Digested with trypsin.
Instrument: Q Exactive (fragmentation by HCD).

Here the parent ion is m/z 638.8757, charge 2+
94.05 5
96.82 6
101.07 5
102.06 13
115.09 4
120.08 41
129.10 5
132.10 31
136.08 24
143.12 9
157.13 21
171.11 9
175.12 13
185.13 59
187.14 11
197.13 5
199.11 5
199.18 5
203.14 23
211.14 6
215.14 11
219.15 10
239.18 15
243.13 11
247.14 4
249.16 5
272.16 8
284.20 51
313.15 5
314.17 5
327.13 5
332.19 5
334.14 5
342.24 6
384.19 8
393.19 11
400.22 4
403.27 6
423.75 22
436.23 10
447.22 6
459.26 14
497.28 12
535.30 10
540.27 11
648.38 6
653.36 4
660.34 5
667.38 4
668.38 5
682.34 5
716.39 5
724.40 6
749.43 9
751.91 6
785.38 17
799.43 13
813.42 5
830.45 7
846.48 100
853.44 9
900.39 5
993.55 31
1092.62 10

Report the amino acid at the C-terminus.
Arginine, R.

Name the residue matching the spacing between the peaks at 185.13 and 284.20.
The peaks are 99.07 apart, matching valine (V) with residue mass 99.07.

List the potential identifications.
- IAVFPTLVFGGR (prob. 0.99)

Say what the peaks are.
ion	m/z
y1	175.12
y4	436.23
y5	535.30
y6	648.38
y7	749.43
y8	846.48
y8^2+	423.75
y9	993.55
y9^2+	497.28
y10	1092.62
b2	185.13
b3	284.20
a2	157.13
int. AV-CO	143.12
int. AV	171.11
int. TL-CO	187.14
int. TL-H2O	197.13
int. PT	199.11
int. TL	215.14
int. VF-CO	219.15
int. VF	247.14
int. FPTL	459.26
Imm-F	120.08